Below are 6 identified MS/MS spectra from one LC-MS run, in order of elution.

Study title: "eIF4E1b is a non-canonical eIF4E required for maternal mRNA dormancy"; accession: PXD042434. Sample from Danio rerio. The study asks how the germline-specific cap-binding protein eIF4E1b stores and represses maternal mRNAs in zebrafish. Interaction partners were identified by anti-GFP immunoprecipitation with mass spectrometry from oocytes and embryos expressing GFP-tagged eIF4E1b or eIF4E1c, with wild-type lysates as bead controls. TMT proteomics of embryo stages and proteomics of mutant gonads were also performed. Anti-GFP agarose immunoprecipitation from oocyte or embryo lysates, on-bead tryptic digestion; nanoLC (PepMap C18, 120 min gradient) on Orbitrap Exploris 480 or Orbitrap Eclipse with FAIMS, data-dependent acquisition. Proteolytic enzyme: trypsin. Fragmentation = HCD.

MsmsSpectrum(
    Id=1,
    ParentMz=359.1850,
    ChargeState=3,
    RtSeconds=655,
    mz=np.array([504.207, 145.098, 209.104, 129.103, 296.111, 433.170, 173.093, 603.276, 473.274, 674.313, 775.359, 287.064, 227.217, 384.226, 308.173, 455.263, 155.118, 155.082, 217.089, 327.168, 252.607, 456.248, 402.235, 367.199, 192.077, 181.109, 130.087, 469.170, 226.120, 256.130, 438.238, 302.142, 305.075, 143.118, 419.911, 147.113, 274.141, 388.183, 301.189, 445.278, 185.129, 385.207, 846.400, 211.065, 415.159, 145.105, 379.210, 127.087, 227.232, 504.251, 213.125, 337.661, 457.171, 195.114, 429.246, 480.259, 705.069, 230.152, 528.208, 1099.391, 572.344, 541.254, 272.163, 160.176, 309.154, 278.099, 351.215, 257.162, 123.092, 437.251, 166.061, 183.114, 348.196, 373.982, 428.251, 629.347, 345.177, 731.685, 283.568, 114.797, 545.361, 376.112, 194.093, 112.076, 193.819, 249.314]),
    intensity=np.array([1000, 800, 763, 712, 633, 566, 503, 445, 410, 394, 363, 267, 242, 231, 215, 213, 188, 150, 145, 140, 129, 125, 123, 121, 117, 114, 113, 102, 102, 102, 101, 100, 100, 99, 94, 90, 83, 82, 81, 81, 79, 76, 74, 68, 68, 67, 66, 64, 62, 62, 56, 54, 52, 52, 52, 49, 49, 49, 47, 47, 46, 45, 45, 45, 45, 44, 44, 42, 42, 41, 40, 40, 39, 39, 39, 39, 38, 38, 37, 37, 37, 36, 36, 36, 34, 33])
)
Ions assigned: 147.113 (y_1); 296.111 (y_2); 433.170 (y_3); 217.089 (y_3(2+)); 504.207 (y_4); 252.607 (y_4(2+)); 603.276 (y_5); 302.142 (y_5(2+)); 674.313 (y_6); 337.661 (y_6(2+)); 775.359 (y_7); 388.183 (y_7(2+)); 846.400 (y_8); 230.152 (b_2); 301.189 (b_3); 402.235 (b_4); 473.274 (b_5); 572.344 (b_6); 129.103 (y_1-H2O); 130.087 (y_1-NH3); 278.099 (y_2-H2O); 415.159 (y_3-H2O); 213.125 (b_2-NH3); 384.226 (b_4-H2O); 385.207 (b_4-NH3); 455.263 (b_5-H2O); 456.248 (b_5-NH3); 445.278 (a_5); 145.098 (internal-TA-CO); 155.082 (internal-TA-H2O); 173.093 (internal-TA); 181.109 (internal-AH-CO); 209.104 (internal-AH); 256.130 (internal-TAT-H2O); 272.163 (internal-TAV); 274.141 (internal-TAT); 287.064 (internal-HC[+45.9877]); 308.173 (internal-VAH); 345.177 (internal-TATA); 379.210 (internal-AVAH); 457.171 (internal-VAHC[+45.9877])
Suggested sequence: KTATAVAHC[+45.9877]K
ID confidence: high

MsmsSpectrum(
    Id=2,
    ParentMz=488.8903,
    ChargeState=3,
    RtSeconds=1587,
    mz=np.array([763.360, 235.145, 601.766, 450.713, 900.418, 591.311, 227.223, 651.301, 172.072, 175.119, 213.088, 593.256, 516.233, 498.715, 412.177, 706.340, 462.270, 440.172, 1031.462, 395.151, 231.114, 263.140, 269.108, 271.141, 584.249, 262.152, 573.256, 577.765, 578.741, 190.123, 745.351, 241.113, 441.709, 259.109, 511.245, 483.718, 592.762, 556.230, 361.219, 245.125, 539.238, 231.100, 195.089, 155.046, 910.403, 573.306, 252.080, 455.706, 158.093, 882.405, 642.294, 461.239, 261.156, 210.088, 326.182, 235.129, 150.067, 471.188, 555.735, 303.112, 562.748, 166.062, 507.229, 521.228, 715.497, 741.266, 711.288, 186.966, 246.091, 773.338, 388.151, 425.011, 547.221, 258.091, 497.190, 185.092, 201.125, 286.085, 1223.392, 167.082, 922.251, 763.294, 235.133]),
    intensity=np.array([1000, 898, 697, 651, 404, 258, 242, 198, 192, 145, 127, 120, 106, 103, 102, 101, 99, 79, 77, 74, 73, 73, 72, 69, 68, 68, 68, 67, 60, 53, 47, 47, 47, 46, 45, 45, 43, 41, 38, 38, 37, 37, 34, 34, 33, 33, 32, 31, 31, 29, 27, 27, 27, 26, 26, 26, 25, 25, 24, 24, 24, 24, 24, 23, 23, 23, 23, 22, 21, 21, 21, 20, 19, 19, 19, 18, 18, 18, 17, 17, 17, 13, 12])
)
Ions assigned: 175.119 (y_1); 262.152 (y_2); 361.219 (y_3); 462.270 (y_4); 591.311 (y_5); 706.340 (y_6); 763.360 (y_7); 900.418 (y_8); 450.713 (y_8(2+)); 1031.462 (y_9); 516.233 (y_9(2+)); 573.256 (y_10(2+)); 601.766 (y_11(2+)); 651.301 (y_12(2+)); 263.140 (b_2); 158.093 (y_1-NH3); 573.306 (y_5-H2O); 745.351 (y_7-H2O); 882.405 (y_8-H2O); 441.709 (y_8-H2O(2+)); 507.229 (y_9-H2O(2+)); 592.762 (y_11-H2O(2+)); 642.294 (y_12-H2O(2+)); 593.256 (b_11-H2O(2+)); 235.145 (a_2); 172.072 (internal-GN); 195.089 (internal-HG); 201.125 (internal-TV); 213.088 (internal-ET-H2O); 231.100 (internal-ET); 241.113 (internal-MH-CO); 246.091 (internal-NM); 269.108 (internal-MH); 271.141 (internal-VGN); 303.112 (internal-GNM); 440.172 (internal-GNMH)
Suggested sequence: YVGNMHGDETVSR
ID confidence: very high
Modifications: none
Intensity explained: 77%

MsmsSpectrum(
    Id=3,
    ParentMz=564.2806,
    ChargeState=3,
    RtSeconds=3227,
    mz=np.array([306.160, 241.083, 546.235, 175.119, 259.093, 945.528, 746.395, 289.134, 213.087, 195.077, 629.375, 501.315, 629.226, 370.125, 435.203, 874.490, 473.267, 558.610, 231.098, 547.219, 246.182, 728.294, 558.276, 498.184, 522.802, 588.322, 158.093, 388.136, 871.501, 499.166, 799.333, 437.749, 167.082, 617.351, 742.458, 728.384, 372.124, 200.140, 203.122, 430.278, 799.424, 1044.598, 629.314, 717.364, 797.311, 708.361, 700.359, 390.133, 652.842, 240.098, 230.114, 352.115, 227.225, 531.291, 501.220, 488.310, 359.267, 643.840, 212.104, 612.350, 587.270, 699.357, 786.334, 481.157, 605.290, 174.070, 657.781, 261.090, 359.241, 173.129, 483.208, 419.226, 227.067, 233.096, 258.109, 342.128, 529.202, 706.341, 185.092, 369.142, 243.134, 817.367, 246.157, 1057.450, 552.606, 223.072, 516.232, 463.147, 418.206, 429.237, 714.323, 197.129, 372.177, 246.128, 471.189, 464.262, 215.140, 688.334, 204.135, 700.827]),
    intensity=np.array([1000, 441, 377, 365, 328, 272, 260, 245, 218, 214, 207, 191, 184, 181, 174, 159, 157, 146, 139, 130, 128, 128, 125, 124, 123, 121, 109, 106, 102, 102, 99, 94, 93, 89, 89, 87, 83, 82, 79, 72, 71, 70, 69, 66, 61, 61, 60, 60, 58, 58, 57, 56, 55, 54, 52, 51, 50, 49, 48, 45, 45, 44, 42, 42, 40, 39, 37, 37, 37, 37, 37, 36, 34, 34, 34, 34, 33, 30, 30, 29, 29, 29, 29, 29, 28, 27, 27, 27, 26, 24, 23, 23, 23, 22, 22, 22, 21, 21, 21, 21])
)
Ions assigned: 246.182 (y_2); 359.267 (y_3); 488.310 (y_4); 617.351 (y_5); 746.395 (y_6); 874.490 (y_7); 437.749 (y_7(2+)); 945.528 (y_8); 473.267 (y_8(2+)); 1044.598 (y_9); 522.802 (y_9(2+)); 588.322 (y_10(2+)); 652.842 (y_11(2+)); 717.364 (y_12(2+)); 258.109 (b_2); 728.384 (y_6-H2O); 429.237 (y_7-NH3(2+)); 464.262 (y_8-H2O(2+)); 643.840 (y_11-H2O(2+)); 708.361 (y_12-H2O(2+)); 240.098 (b_2-H2O); 241.083 (b_2-NH3); 369.142 (b_3-H2O); 370.125 (b_3-NH3); 498.184 (b_4-H2O); 499.166 (b_4-NH3); 629.226 (b_5-H2O); 728.294 (b_6-H2O); 799.333 (b_7-H2O); 1057.450 (b_9-NH3); 657.781 (b_11-H2O(2+)); 714.323 (b_12-H2O(2+)); 230.114 (a_2); 558.276 (precursor-H2O(3+)); 372.124 (internal-EEM-H2O); 372.177 (internal-EEL); 388.136 (internal-EEE); 390.133 (internal-EEM); 501.220 (internal-EEEL); 516.232 (internal-KEEE); 558.610 (precursor-H2O(3+) isotope)
Suggested sequence: QEEEMVAKEEELVK
ID confidence: very high
Modifications: none
Intensity explained: 42%

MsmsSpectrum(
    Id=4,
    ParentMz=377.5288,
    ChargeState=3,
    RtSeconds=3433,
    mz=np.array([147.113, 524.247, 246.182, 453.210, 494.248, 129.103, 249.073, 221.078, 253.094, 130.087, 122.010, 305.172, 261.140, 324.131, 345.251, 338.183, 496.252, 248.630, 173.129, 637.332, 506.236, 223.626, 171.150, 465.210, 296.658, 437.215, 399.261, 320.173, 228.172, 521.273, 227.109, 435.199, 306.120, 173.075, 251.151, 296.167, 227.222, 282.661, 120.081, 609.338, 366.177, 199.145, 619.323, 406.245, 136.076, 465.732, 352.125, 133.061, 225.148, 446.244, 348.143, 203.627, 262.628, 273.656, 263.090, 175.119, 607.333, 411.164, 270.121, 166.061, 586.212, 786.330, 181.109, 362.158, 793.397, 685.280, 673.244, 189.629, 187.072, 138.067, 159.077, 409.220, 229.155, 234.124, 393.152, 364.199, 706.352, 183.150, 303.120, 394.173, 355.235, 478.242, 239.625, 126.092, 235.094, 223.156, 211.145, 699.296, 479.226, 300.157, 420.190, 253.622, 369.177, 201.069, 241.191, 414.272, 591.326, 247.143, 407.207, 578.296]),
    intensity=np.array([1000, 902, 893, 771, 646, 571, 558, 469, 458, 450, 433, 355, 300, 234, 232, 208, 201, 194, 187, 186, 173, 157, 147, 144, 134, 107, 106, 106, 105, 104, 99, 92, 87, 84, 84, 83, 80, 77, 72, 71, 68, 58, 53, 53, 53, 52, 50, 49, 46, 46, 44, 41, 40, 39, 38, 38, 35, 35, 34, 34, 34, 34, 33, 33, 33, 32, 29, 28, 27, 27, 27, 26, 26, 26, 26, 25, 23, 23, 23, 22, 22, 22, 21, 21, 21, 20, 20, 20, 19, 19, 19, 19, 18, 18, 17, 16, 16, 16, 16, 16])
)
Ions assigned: 147.113 (y_1); 246.182 (y_2); 345.251 (y_3); 173.129 (y_3(2+)); 494.248 (y_4); 607.333 (y_5); 793.397 (y_7); 465.732 (y_8(2+)); 338.183 (b_3); 453.210 (b_4); 227.109 (b_4(2+)); 524.247 (b_5); 262.628 (b_5(2+)); 637.332 (b_6); 786.330 (b_7); 129.103 (y_1-H2O); 130.087 (y_1-NH3); 228.172 (y_2-H2O); 229.155 (y_2-NH3); 320.173 (b_3-H2O); 435.199 (b_4-H2O); 506.236 (b_5-H2O); 253.622 (b_5-H2O(2+)); 619.323 (b_6-H2O); 496.252 (a_5); 609.338 (a_6); 159.077 (internal-DA-CO); 171.150 (internal-VV-CO); 187.072 (internal-DA); 199.145 (internal-VV); 221.078 (internal-C[+45.9877]V-CO); 223.156 (internal-LH-CO); 235.094 (internal-LC[+45.9877]-CO); 249.073 (internal-C[+45.9877]V); 251.151 (internal-LH); 253.094 (internal-HD); 263.090 (internal-LC[+45.9877]); 300.157 (internal-DAL); 324.131 (internal-HDA); 348.143 (internal-C[+45.9877]VV); 362.158 (internal-LC[+45.9877]V); 366.177 (internal-LHD); 437.215 (internal-LHDA)
Suggested sequence: SLHDALC[+45.9877]VVK
ID confidence: high

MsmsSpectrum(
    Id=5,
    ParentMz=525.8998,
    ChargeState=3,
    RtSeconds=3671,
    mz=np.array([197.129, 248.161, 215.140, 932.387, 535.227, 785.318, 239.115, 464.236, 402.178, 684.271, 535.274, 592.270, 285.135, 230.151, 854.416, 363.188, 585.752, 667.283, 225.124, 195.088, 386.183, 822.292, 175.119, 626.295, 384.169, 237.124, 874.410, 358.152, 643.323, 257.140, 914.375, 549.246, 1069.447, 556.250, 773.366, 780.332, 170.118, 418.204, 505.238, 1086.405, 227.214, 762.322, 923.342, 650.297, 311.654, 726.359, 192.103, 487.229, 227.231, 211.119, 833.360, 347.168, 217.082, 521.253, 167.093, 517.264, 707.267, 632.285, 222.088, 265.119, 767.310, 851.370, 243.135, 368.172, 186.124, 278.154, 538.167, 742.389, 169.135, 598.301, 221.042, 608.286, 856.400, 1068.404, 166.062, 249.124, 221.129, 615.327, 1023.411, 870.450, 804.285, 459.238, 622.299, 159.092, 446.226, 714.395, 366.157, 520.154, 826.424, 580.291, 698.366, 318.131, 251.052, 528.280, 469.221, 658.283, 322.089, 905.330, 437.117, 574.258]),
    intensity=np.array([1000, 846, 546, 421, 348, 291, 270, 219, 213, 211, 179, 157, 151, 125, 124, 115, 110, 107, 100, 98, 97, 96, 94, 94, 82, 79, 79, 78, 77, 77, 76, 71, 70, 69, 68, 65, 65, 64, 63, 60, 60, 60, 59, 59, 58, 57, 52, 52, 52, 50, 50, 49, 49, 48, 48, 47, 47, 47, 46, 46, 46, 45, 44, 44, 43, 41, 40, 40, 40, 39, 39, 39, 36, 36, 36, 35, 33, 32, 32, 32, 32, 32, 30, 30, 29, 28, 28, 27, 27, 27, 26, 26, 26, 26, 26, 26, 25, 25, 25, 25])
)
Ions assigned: 248.161 (y_2); 363.188 (y_3); 464.236 (y_4); 535.274 (y_5); 684.271 (y_6); 785.318 (y_7); 932.387 (y_8); 1069.447 (y_9); 535.227 (y_9(2+)); 585.752 (y_10(2+)); 667.283 (y_11(2+)); 243.135 (b_2); 230.151 (y_2-H2O); 446.226 (y_4-H2O); 517.264 (y_5-H2O); 767.310 (y_7-H2O); 914.375 (y_8-H2O); 658.283 (y_11-H2O(2+)); 225.124 (b_2-H2O); 626.295 (b_5-H2O); 773.366 (b_6-H2O); 874.410 (b_7-H2O); 1023.411 (b_8-H2O); 215.140 (a_2); 211.119 (internal-TH-CO); 217.082 (internal-TD); 221.042 (internal-C[+45.9877]A); 221.129 (internal-FT-CO); 237.124 (internal-YT-CO); 239.115 (internal-TH); 249.124 (internal-FT); 251.052 (internal-TC[+45.9877]); 257.140 (internal-HF-CO); 265.119 (internal-YT); 285.135 (internal-HF); 318.131 (internal-TDT); 322.089 (internal-TC[+45.9877]A); 368.172 (internal-THF-H2O); 384.169 (internal-YTH-H2O); 386.183 (internal-THF); 402.178 (internal-YTH); 437.117 (internal-C[+45.9877]ATD); 487.229 (internal-THFT); 549.246 (internal-YTHF)
Suggested sequence: EIYTHFTC[+45.9877]ATDTK
ID confidence: high

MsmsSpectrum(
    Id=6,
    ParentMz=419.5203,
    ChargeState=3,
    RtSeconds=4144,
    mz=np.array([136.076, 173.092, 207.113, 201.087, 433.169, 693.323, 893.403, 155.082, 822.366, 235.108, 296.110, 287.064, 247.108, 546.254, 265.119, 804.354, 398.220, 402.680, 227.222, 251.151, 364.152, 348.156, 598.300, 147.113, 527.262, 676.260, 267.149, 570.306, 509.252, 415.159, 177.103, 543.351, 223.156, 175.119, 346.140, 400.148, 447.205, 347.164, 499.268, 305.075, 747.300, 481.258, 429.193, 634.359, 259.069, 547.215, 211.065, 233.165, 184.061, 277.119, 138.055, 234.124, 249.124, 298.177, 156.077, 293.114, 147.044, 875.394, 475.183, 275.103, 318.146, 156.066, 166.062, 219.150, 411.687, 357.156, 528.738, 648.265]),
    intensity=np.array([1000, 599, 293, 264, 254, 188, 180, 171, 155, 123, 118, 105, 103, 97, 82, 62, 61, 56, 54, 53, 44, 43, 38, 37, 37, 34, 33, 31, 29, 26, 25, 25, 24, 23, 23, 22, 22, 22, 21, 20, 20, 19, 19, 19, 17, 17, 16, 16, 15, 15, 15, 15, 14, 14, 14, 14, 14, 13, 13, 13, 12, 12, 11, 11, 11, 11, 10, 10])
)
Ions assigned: 147.113 (y_1); 296.110 (y_2); 433.169 (y_3); 546.254 (y_4); 693.323 (y_5); 347.164 (y_5(2+)); 822.366 (y_6); 411.687 (y_6(2+)); 893.403 (y_7); 447.205 (y_7(2+)); 528.738 (y_8(2+)); 201.087 (b_2); 364.152 (b_3); 415.159 (y_3-H2O); 265.119 (y_4-NH3(2+)); 804.354 (y_6-H2O); 402.680 (y_6-H2O(2+)); 875.394 (y_7-H2O); 346.140 (b_3-H2O); 173.092 (a_2); 207.113 (internal-YA-CO); 223.156 (internal-LH-CO); 235.108 (internal-YA); 249.124 (internal-EF-CO); 251.151 (internal-LH); 259.069 (internal-HC[+45.9877]-CO); 275.103 (internal-EY-H2O); 277.119 (internal-EF); 287.064 (internal-HC[+45.9877]); 293.114 (internal-EY); 348.156 (internal-AEF); 398.220 (internal-FLH); 400.148 (internal-LHC[+45.9877]); 527.262 (internal-EFLH); 547.215 (internal-FLHC[+45.9877]); 136.076 (imm(Y))
Suggested sequence: AEYAEFLHC[+45.9877]K
ID confidence: high